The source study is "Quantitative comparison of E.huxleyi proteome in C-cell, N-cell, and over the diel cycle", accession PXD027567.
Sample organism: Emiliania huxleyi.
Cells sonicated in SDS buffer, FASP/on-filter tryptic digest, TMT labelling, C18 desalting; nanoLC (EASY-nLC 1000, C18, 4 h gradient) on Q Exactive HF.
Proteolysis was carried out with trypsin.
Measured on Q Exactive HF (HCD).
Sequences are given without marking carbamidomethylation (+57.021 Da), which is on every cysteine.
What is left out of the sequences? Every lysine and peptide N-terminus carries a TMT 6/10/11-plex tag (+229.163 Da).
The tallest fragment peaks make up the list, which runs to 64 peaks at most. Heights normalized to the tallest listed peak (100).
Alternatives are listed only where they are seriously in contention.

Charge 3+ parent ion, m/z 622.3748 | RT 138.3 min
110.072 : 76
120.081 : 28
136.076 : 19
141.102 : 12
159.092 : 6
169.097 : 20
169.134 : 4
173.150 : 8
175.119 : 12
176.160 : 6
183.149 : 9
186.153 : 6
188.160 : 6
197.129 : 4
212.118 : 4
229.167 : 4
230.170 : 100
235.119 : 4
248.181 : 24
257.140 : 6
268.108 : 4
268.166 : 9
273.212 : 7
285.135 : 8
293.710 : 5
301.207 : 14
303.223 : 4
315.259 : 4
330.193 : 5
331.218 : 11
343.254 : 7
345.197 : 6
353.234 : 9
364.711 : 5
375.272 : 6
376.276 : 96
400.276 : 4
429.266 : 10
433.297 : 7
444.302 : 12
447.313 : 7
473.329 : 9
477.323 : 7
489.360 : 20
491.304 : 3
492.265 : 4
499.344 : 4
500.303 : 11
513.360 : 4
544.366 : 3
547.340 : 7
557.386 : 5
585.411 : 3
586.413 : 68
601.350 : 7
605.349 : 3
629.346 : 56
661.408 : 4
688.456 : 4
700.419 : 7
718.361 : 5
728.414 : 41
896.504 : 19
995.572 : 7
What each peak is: 376.276 (y1 +K); 489.360 (y2 +I); 586.413 (y3 +P); 293.710 (y3^2); 301.207 (b1 +A); 429.266 (b2 +Q); 500.303 (b3 +A); 629.346 (b4 +E); 728.414 (b5 +V); 896.504 (b7 +PA); 995.572 (b8 +V); 273.212 (a1); 601.350 (a4); 700.419 (a5); 141.102 (PA-CO internal); 169.097 (PA internal); 169.134 (VP-CO internal); 197.129 (VP internal); 235.119 (HP internal); 257.140 (FH-CO internal); 268.166 (VPA internal); 285.135 (FH internal); 110.072 (imm H); 120.081 (imm F); 230.170 (cleaved tag)
Candidates, best first: {"AQAEVPAVFHPIK": "99%"}
PTMs: only the fixed ones | Molecular formula: C82[13C]8H143N19[15N]2O21 | Theoretical neutral mass: 1864.0976 Da | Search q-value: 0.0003 | Source protein: VWFA domain-containing protein (EMIHUDRAFT_438145, R1BHW6) | Position in protein: 321-333 | Taxon: Emiliania huxleyi | Order not shown by the fragments: P6-A7, F9-H10